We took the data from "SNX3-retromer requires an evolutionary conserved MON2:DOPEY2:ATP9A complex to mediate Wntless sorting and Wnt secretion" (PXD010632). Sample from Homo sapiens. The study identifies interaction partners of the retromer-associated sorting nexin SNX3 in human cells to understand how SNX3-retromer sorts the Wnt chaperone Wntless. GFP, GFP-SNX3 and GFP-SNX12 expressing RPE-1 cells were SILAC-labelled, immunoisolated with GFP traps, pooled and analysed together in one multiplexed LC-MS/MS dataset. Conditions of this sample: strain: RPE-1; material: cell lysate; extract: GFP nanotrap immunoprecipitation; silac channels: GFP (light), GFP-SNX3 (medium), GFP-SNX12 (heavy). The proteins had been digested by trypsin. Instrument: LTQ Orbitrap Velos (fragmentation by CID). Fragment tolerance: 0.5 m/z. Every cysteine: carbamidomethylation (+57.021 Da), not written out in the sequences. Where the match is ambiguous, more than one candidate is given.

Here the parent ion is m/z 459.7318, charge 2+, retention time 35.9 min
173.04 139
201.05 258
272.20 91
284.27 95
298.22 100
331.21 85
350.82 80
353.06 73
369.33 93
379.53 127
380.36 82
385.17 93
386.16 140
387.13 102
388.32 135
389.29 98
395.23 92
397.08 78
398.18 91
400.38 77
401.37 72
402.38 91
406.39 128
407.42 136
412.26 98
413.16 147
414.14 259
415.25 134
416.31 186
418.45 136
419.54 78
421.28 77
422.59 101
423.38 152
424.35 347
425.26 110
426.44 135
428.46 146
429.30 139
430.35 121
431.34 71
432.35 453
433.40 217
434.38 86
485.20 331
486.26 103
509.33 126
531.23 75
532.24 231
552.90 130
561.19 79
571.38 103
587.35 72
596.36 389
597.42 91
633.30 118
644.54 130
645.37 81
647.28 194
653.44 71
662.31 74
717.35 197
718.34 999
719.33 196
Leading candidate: AEADAYIR[+10.0083] (0.98)
PTMs: a heavy SILAC label on R8
Elemental formula: C33[13C]6H61N7[15N]4O14
Calculated mass: 917.4482 Da
Explained intensity: 28%
From protein: Microtubule-associated protein 1B (MAP1B, P46821)
Residues: 980-987
Protein's organism: Homo sapiens
Order not fixed by the main ion series: A5-Y6, I7-R8
Peak assignments:
- a_2, 173.04
- b_2, 201.05
- b_3, 272.20
- y_2, 298.22
- y_6-H2O²⁺, 350.82
- y_7²⁺, 424.35
- y_4, 532.24
- y_5, 647.28
- y_6, 718.34
- y_6 iso1, 719.33